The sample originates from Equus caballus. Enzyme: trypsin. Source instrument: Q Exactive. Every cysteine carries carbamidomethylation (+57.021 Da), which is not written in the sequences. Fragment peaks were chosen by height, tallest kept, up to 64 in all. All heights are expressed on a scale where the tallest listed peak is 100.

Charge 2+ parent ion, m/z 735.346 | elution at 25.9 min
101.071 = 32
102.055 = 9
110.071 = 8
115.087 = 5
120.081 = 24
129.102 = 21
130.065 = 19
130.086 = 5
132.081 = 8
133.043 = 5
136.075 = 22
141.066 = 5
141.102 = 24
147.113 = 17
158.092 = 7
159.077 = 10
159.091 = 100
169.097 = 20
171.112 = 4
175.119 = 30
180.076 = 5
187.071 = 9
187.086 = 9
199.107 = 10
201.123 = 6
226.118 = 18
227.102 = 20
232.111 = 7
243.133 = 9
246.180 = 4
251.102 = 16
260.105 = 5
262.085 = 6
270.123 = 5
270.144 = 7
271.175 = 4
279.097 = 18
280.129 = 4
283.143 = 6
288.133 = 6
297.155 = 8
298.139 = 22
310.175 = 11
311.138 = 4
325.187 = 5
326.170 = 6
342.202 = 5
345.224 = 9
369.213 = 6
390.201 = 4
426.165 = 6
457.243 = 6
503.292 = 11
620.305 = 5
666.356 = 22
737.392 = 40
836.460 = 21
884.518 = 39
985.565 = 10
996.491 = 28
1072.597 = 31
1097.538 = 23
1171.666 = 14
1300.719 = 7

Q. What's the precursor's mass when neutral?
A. The m/z less the proton mass (1.00728), all multiplied by 2, is 1468.677 Da.

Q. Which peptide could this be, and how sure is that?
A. {"GEWTCVAYSQLR": "99%"}

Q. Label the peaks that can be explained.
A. 159.09 is imm. W, 737.39 is y6, 101.07 is imm. Q, 175.12 is y1, 996.49 is y8, 1097.54 is y9, 666.36 is y5, 136.08 is imm. Y, 836.46 is y7, 503.29 is y4, 159.08 is a2, 187.07 is b2, 102.06 is imm. E, 158.09 is y1-NH3, 133.04 is imm. C(cam), 271.18 is y2-NH3
Probable second peptide in the scan: APQVSTPTLVEIGR (2+, m/z 734.41): 169.10 is b2, 297.16 is b3, 345.22 is y3, 884.52 is y8, 985.57 is y9, 1072.60 is y10, 1171.67 is y11